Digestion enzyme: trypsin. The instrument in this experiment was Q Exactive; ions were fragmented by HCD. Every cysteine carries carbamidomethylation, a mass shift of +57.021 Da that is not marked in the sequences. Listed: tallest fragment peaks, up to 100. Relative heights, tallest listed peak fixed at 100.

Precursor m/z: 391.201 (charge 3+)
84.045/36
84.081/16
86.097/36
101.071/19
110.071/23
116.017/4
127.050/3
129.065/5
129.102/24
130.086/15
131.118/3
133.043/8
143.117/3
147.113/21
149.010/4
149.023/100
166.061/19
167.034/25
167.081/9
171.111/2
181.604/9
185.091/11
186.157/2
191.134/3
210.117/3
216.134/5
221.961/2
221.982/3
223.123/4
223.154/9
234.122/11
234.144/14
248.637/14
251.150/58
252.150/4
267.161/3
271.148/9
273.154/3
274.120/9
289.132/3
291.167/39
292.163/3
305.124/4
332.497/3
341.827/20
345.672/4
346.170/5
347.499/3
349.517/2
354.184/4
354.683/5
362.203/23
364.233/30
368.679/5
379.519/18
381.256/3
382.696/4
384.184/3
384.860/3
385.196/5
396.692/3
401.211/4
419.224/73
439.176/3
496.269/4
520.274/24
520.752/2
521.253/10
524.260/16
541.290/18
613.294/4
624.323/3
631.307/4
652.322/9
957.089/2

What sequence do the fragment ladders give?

The neutral mass calculated from the precursor m/z 391.201 and charge 3+ is 1170.581 Da.

From the C-terminus, the y series, with water plus one proton (19.018) as its origin:
y1 147.113: +128.095 = K
y2 234.144: +87.031 = S
y3 291.167: +57.023 = G
y4 362.203: +71.036 = A
y5 419.224: +57.021 = G
y6 520.274: +101.050 = T
How far from the last y ion to MH+? 651.31 = an open gap

In the b series, reading runs from the N-terminus and begins at a proton (1.007):
b2 251.150: +250.143 = maybe H + L/I; order not shown
b3 364.233: +113.083 = L/I
b4 524.260: +160.027 = C(+57.02)
b5 652.322: +128.062 = Q

From these steps alone: (250.143 Da)LCQTGAGSK. Any L could be I.

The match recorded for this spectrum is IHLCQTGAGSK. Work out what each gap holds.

250.143 = IH (calculated 250.143)
Calculated mass 1170.582 Da; observed 1170.581 Da.

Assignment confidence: almost certain, 99%
Interpreted peaks: 147.113 = y1; 234.144 = y2; 291.167 = y3; 362.203 = y4; 181.604 = y4++; 419.224 = y5; 210.117 = y5++; 520.274 = y6; 251.150 = b2; 364.233 = b3; 524.260 = b4; 652.322 = b5; 129.102 = y1-H2O; 130.086 = y1-NH3; 216.134 = y2-H2O; 273.154 = y3-H2O; 401.211 = y5-H2O; 631.307 = y7-NH3; 520.752 = y10-H2O++; 368.679 = b6-NH3++; 396.692 = b7-H2O++; 223.154 = a2; 496.269 = a4; 385.196 = prec-H2O+++; 129.065 = int. GA; 274.120 = int. LC; 84.045 = Imm-Q-NH3; 84.081 = Imm-K-NH3; 86.097 = Imm-L/I; 101.071 = Imm-Q; 110.071 = Imm-H; 133.043 = Imm-C(cam)